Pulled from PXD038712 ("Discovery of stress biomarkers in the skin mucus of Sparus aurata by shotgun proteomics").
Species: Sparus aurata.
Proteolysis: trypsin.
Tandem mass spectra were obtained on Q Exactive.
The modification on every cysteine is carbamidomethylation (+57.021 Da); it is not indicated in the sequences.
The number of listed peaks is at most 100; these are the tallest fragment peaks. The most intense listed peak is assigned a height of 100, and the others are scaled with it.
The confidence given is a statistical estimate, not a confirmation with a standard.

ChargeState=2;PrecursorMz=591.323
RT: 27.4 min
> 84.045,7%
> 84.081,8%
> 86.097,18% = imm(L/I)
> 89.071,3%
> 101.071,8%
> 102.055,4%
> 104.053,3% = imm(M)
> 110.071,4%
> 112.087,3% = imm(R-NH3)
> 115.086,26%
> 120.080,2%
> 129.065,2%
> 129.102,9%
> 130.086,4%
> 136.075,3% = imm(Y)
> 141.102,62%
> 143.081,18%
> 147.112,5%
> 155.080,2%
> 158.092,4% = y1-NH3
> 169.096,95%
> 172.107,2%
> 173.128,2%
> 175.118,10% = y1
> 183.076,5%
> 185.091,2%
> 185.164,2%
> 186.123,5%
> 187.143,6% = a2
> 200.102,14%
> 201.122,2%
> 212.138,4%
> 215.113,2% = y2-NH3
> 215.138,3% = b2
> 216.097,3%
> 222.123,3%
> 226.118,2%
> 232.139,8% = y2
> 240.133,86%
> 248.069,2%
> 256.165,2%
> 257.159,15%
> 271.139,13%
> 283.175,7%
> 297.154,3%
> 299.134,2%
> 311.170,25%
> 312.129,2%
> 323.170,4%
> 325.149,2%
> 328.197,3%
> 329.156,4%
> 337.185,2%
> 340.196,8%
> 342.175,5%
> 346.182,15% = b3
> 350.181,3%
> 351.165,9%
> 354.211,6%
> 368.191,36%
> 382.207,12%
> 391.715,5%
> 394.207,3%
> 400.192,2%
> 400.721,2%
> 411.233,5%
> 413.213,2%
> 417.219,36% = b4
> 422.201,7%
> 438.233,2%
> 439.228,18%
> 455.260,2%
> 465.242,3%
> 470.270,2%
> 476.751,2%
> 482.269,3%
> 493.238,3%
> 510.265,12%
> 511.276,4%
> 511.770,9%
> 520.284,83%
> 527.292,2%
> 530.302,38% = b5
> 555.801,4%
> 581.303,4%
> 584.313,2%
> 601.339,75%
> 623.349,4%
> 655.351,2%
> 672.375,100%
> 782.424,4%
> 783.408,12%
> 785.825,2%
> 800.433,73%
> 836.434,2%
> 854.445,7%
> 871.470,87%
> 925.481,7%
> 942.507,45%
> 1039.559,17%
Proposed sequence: TLMALSIYGGR [uncertain]; else AAPAPAPAVFNR [outside chance]
Precursor neutral mass: 1180.631 Da